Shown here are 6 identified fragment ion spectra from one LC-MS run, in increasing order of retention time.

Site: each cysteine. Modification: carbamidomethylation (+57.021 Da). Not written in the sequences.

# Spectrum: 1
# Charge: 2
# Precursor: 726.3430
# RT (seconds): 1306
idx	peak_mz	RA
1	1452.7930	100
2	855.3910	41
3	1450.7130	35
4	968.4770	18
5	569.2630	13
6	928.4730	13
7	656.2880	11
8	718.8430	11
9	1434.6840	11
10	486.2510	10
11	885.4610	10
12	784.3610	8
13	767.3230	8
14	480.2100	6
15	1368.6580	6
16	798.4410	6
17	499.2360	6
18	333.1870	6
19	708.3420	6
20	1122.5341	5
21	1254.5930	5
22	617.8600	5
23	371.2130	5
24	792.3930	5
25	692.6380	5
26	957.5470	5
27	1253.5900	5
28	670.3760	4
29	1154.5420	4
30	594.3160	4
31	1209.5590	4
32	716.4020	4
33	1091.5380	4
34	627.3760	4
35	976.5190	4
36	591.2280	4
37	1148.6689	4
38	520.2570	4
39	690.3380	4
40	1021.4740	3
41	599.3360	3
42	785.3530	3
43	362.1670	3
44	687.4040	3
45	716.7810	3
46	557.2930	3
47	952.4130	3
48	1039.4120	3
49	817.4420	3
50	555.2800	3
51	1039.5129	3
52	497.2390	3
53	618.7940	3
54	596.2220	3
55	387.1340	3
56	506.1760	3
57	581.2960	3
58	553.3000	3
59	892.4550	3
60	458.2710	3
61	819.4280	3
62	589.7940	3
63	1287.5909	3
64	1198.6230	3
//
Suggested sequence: LESTETTVEEWK, probability 0.90
Annotated peaks:
y2 333.1870
y5 690.3380
y7 892.4550
y8 1021.4740
y9 1122.5341
y10 1209.5590
b11-H2O 1287.5909

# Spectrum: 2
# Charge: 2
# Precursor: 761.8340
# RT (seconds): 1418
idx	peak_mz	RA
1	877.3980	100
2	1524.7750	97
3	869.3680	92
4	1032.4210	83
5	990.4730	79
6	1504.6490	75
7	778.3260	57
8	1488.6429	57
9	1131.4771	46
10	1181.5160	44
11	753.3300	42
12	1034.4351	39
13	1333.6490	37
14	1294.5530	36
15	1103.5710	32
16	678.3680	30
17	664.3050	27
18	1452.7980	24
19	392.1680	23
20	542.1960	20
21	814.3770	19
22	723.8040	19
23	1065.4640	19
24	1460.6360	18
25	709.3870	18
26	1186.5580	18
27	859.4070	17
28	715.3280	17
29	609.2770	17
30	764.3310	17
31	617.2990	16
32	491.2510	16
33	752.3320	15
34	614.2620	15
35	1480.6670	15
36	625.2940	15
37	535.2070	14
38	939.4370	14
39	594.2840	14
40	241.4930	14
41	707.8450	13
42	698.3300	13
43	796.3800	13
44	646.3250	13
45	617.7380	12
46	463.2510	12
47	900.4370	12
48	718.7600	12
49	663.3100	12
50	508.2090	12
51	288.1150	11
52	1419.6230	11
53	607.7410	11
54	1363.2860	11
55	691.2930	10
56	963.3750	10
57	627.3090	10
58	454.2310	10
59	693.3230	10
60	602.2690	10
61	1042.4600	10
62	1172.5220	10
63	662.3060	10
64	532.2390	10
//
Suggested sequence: VEYVYDEYTEGR, probability 0.90
Annotated peaks:
a4 463.2510
b4 491.2510
y8-NH3^2 508.2090
y5 625.2940
prec-NH3^2 753.3300
y7 869.3680
y8 1032.4210
y9 1131.4771
y10 1294.5530

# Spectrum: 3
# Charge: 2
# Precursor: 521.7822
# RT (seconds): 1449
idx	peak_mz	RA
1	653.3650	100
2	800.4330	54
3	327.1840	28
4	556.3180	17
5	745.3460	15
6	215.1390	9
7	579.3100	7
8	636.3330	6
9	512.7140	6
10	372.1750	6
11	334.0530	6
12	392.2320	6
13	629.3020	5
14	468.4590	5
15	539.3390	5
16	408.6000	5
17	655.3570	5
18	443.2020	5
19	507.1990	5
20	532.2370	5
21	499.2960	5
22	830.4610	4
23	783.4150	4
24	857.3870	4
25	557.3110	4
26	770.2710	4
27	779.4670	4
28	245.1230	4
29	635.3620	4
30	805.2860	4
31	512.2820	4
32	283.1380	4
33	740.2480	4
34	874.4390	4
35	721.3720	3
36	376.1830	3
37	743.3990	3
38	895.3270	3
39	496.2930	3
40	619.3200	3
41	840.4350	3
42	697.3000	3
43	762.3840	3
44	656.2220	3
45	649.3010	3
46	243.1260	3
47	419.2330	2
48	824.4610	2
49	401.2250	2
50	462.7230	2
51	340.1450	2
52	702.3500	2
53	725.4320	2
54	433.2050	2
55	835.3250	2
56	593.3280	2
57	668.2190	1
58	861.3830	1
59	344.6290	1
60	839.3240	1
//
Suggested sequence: EIFPGAGPVR, probability 0.90
Annotated peaks:
a2 215.1390
internal-PGAG 283.1380
y7^2 327.1840
y5 499.2960
y6 556.3180
y7-NH3 636.3330
y7 653.3650
y8-NH3 783.4150
y8 800.4330

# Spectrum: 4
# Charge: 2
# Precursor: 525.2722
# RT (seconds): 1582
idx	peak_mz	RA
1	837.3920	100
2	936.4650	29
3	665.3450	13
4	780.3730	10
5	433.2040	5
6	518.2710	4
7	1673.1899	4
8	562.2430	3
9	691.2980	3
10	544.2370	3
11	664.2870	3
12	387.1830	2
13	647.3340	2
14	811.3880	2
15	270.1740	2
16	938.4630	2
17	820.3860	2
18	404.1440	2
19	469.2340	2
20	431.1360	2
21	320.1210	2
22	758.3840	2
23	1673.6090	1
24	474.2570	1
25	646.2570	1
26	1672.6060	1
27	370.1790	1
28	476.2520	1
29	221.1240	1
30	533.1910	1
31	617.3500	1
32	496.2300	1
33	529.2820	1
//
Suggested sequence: LVGDFIEEK, probability 0.99
Annotated peaks:
y3-H2O 387.1830
y5-H2O 647.3340
y5 665.3450
y6 780.3730
y7-NH3 820.3860
y7 837.3920
y8 936.4650

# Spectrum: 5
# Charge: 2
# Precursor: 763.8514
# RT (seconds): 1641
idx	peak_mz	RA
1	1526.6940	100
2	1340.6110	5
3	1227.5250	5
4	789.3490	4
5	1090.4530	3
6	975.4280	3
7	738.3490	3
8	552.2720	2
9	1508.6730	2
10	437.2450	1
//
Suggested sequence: SVLHDWPDELCR, probability 0.90
Annotated peaks:
b4 437.2450
b5 552.2720
b6 738.3490
y6 789.3490
y7 975.4280
y8 1090.4530
y9 1227.5250
prec 1526.6940

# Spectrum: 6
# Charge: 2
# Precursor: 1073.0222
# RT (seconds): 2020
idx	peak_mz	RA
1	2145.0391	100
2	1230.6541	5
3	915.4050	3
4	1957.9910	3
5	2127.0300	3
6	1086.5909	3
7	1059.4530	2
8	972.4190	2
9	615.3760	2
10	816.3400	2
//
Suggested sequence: ADPTDTSQVGSPMSGVLVEVR, probability 0.90
Annotated peaks:
y5 615.3760
b8 816.3400
b9 915.4050
b10 972.4190
b11 1059.4530
y10 1086.5909
y12 1230.6541
prec 2145.0391

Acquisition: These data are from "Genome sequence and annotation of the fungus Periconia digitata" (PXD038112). The sample was taken from Periconia digitata. Sample conditions: strain: Y3 (CNCM I-4278); material: mycelium. The digest was prepared with trypsin. For these measurements the instrument was timsTOF Pro.